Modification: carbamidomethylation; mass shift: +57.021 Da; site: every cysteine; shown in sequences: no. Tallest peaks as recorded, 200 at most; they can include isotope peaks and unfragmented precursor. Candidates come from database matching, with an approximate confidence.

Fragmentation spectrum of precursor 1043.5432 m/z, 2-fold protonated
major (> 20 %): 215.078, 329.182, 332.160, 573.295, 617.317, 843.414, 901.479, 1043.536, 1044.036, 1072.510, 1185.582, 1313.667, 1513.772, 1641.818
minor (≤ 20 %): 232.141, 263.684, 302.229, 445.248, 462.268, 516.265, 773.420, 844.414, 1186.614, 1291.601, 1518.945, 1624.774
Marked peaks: y2 at 232.14, y4 at 516.27, y5 at 617.32, y7 at 843.41, y9 at 1072.51, y10 at 1185.58, y11 at 1313.67, y12 at 1513.77, y13 at 1641.82, b3 at 332.16, b4 at 445.25, b5 at 573.30, b6 at 773.42, b7 at 901.48, prec^2 at 1043.54, QK(lac) internal at 329.18, y7+i at 844.41, prec^2+i at 1044.04
Rank 1: SPFLQK(lac)QLTQPETHFGR - 90%
Mods: lactylation on K6
Chemical formula: C94H144N26O28
Calculated mass: 2085.0643 Da
Error: +3.6 ppm
Bond coverage: 10 of 16
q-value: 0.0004

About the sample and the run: The biological source of the sample is Homo sapiens. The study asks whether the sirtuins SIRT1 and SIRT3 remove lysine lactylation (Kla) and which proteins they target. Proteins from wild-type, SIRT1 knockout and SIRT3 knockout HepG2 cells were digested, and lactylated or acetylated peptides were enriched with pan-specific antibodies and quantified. HepG2 cell lysates were digested in solution with trypsin. Peptides were enriched with pan anti-Kla or pan anti-Kac antibody beads in NETN buffer, eluted with 0.1% TFA, and analysed label-free on a Q Exactive HF. Experimental condition: strain: HepG2; material: cells; health: hepatoblastoma; genotype: SIRT1 knockout; extract: lysine lactylation peptide enrichment (pan anti-Kla). The digestion used trypsin. Run on Q Exactive HF, fragmented with HCD.